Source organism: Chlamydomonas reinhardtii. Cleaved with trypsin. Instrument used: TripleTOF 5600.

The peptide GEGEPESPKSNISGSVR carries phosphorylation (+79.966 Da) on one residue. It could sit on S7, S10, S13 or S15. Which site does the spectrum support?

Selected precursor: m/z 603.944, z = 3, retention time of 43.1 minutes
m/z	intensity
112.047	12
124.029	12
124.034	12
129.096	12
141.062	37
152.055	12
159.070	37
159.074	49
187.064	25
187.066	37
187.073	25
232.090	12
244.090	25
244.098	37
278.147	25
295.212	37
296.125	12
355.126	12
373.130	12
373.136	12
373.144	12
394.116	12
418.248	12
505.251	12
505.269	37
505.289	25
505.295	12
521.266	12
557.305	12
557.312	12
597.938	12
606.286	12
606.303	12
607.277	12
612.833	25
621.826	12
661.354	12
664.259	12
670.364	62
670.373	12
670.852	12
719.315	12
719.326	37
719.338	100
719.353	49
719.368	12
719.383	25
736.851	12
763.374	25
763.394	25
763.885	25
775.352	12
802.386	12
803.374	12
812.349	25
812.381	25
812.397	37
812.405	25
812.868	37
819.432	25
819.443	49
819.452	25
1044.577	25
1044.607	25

It sits on S7: GEGEPES[Phospho]PKSNISGSVR. ion(s): y8 at 819.432 and y10 at 1044.577 | fits: S7 | does not fit: S10. Placement on S7 fits y5 at 505.269, y8 at 819.432 and y10 at 1044.577; placement on S13 does not. The observation of y5 at 505.269, y8 at 819.432 and y10 at 1044.577 is consistent with S7 and inconsistent with S15.

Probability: 99%
Matched peaks: 418.248 (y4), 505.269 (y5 +S), 819.432 (y8 +SNI), 1044.577 (y10 +PK), 606.286 (y11^2+ +S[Phospho]), 719.338 (y13^2+ +PE), 812.381 (y15^2+ +GE), 187.073 (b2 +GE), 244.090 (b3 +G), 373.136 (b4 +E), 557.305 (y11-H3PO4^2+), 621.826 (y12-H3PO4^2+), 670.364 (y13-H3PO4^2+), 775.352 (y14-NH3^2+), 763.394 (y15-H3PO4^2+), 803.374 (y15-H2O^2+), 355.126 (b4-H2O), 159.074 (a2), 597.938 (precursor-H2O^3+)